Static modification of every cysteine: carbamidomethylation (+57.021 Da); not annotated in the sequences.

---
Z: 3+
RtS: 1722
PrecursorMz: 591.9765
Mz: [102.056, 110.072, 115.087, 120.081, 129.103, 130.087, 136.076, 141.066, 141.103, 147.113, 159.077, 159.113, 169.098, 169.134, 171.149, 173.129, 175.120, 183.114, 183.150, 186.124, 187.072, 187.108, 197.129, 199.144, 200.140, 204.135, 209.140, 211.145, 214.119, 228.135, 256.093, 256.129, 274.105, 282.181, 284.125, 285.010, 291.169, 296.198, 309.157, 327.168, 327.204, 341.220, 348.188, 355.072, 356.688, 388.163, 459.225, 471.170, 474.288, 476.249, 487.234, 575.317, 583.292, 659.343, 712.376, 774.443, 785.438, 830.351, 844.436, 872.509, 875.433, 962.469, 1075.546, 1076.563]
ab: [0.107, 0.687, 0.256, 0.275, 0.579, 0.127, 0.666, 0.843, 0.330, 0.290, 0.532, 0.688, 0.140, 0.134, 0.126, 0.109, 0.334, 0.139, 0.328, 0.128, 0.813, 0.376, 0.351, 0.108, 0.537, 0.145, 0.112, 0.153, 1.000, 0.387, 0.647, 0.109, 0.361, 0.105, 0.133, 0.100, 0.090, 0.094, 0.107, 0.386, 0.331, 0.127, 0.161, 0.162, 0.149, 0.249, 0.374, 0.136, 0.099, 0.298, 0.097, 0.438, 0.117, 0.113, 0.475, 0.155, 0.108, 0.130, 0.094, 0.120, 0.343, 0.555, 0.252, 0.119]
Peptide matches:
#1 ADSVVNLLSYHVQGSGK, probability 0.99
Mass error: +1.1 ppm | Share of listed intensity explained: 63% | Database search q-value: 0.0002
Ions assigned: 110.07 imm(H) | 129.10 y1-H2O | 130.09 y1-NH3 | 136.08 imm(Y) | 147.11 y1 | 159.08 a2 | 171.15 int. VV-CO | 186.12 y2-H2O | 187.07 b2 | 187.11 y2-NH3 | 199.14 int. VV | 200.14 int. NL-CO | 204.14 y2 | 214.12 int. VN | 228.14 int. NL | 256.09 b3-H2O | 274.11 b3 | 291.17 y3 | 327.20 int. VNL | 341.22 int. NLL | 348.19 y4 | 356.69 y7++ | 388.16 int. SYH | 459.23 y5-NH3 | 476.25 y5 | 487.23 int. SYHV | 575.32 y6 | 712.38 y7 | 875.43 y8 | 962.47 y9 | 1075.55 y10

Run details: Proteins were digested with trypsin. Fragmentation was carried out by HCD, with Q Exactive as the instrument.